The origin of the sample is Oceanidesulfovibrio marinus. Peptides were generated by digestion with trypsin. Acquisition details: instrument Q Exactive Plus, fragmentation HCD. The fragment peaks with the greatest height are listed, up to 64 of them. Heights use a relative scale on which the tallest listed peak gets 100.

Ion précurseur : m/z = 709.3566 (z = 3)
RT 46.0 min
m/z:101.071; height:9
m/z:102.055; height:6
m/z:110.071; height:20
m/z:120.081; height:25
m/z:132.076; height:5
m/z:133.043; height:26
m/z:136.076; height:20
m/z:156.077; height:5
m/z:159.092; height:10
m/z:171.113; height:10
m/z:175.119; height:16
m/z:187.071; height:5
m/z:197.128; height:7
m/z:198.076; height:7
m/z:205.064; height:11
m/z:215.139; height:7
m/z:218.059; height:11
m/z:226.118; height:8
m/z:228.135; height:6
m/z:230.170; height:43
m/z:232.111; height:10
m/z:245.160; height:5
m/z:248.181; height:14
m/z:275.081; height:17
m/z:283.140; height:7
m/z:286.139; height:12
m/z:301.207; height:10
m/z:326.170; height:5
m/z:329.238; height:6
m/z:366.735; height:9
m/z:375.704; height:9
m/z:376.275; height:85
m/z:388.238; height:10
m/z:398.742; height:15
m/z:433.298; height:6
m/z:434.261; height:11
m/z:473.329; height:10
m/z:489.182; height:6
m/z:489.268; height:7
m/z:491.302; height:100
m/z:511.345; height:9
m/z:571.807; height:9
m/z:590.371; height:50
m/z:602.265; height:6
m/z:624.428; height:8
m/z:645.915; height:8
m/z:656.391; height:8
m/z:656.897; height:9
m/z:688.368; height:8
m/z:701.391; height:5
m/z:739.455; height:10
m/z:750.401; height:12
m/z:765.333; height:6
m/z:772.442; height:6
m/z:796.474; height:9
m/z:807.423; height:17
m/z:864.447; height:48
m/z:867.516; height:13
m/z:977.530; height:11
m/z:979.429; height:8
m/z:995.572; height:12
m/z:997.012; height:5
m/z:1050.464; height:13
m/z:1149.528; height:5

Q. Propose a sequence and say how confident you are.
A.
#1 ITEEEYVDAVLGGC[Carbamidomethyl]VDK[TMT6plex]: confident, 99%

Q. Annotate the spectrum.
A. 491.30 [y2], 376.28 [y1], 590.37 [y3], 864.45 [y6], 230.17 [tag ion], 133.04 [Imm-C(cam)], 136.08 [Imm-Y], 807.42 [y5], 275.08 [internal-GGC[Carbamidomethyl]], 1050.46 [b9], 750.40 [y4], 286.14 [internal-VDA], 218.06 [internal-GC[Carbamidomethyl]], 977.53 [y7], 171.11 [internal-AV], 375.70 [y4^2+], 979.43 [b8], 489.27 [y7^2+], 215.14 [b2], 197.13 [b2-H2O], 102.06 [Imm-E], 489.18 [internal-TEEE], 602.27 [b5], 765.33 [b6], 228.14 [internal-LGG], 187.07 [internal-DA], 326.17 [b3-H2O], 1149.53 [b10]

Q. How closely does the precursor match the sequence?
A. The calculated value is m/z 709.3557, and the resulting error is +1.3 ppm.

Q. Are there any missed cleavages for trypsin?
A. Missed sites: 0.